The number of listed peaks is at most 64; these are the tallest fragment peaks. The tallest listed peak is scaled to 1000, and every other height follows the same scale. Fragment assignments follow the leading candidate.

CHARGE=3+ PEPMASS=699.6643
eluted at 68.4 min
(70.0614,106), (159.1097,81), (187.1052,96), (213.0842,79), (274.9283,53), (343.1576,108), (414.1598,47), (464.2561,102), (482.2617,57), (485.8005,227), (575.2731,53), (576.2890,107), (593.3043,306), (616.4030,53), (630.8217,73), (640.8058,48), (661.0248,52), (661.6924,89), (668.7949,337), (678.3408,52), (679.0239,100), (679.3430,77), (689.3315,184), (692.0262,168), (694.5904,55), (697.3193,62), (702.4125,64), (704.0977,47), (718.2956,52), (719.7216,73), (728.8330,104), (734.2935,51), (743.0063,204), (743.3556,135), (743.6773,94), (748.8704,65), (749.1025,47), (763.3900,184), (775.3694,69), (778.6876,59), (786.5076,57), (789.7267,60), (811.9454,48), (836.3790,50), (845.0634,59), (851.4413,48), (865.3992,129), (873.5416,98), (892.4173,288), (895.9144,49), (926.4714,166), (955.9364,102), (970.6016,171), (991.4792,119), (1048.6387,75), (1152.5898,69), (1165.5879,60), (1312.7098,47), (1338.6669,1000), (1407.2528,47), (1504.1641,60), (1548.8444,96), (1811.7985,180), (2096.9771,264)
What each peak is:
* 464.2561 = y4
* 593.3043 = y5
* 926.4714 = y8
* 576.2890 = y10^2+
* 1811.7985 = y15
* 955.9364 = y16^2+
* 187.1052 = b2
* 159.1097 = a2
* 2096.9771 = precursor
Best hit: SVVTFTC(cam)EPQYAVEAAFR with a sodium ion in place of a proton (+21.982 Da); the site is not settled [0.40]

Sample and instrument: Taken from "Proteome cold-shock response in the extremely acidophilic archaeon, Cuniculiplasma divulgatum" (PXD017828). Species of origin: Cuniculiplasma divulgatum. The study asks how the acidophilic archaeon Cuniculiplasma divulgatum responds to a short cold shock. Triplicate exponential cultures grown at 37 °C were split; one half was placed at 0 °C for 3 h while the other half stayed at 37 °C, and intracellular proteomes were compared by label-free quantification. Sample conditions: strain: S5 (JCM 30642T); material: cells; medium: modified DSMZ medium 88. Protein digestion was performed with trypsin.